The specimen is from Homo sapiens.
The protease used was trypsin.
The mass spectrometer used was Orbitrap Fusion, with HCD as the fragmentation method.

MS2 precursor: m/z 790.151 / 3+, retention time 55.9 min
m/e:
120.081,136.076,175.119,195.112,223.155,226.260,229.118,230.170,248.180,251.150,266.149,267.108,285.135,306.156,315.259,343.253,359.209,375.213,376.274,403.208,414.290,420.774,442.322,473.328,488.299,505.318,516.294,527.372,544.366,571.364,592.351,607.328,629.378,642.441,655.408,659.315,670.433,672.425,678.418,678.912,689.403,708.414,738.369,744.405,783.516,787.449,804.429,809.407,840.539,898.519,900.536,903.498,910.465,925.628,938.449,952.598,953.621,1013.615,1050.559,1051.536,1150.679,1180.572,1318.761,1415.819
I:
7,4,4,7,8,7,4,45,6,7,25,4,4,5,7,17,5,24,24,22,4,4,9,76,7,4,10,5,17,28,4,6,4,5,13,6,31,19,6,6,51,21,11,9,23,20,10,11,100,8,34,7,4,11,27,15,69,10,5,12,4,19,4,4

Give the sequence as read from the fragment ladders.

Charge 3+ and m/z 790.151 put the neutral mass of the precursor at 2367.431 Da.

Stepping through the y ions from the C-terminus, beginning from water plus a proton (19.018):
y1 376.274: +357.256 = K(+229.16)
y2 473.328: +97.054 = P
y3 544.366: +71.038 = A
y4 672.425: +128.059 = Q
y5 787.449: +115.024 = D
y6 900.536: +113.087 = L/I
y7 1013.615: +113.079 = L/I
y8 1150.679: +137.064 = H
y10 1318.761: +168.082 = a gap that may be A + P (this step gives no order)
y11 1415.819: +97.058 = P
MH+ - last y ion: 952.62 = a gap that this step does not resolve

b ions read from the N-terminal end; the starting point is a proton (1.007):
b1 343.253: +342.246 = L/I with the terminal +229.16
b2 442.322: +99.069 = V
b3 571.364: +129.042 = E
b4 670.433: +99.069 = V
b5 783.516: +113.083 = L/I
b6 840.539: +57.023 = G
b7 953.621: +113.082 = L/I

The steps fix [+229.1629]-LVEVLGLP[168.082]HLLDQAPK[+229.1629], where a mass stands for residues that they leave open. Read L as L or I.

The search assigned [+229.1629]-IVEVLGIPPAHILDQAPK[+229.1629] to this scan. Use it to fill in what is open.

The gap of 168.082 is PA, calculated 168.090.
The whole peptide comes to 2367.430 Da, against 2367.431 measured.

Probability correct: 0.99
Fragment annotation:
195.112: int PP
223.155: int HI-CO
229.118: int VE
230.170: intact tag
251.150: int HI
266.149: int PPA
306.156: int PAH
315.259: a1
343.253: b1
376.274: y1
403.208: int PPAH
442.322: b2
473.328: y2
516.294: int PPAHI
544.366: y3
571.364: b3
629.378: int PPAHIL
642.441: a4
670.433: b4
672.425: y4
678.418: b11²⁺
708.414: y11²⁺
783.516: b5
787.449: y5
840.539: b6
900.536: y6
925.628: a7
953.621: b7
1013.615: y7
1150.679: y8
1318.761: y10
1415.819: y11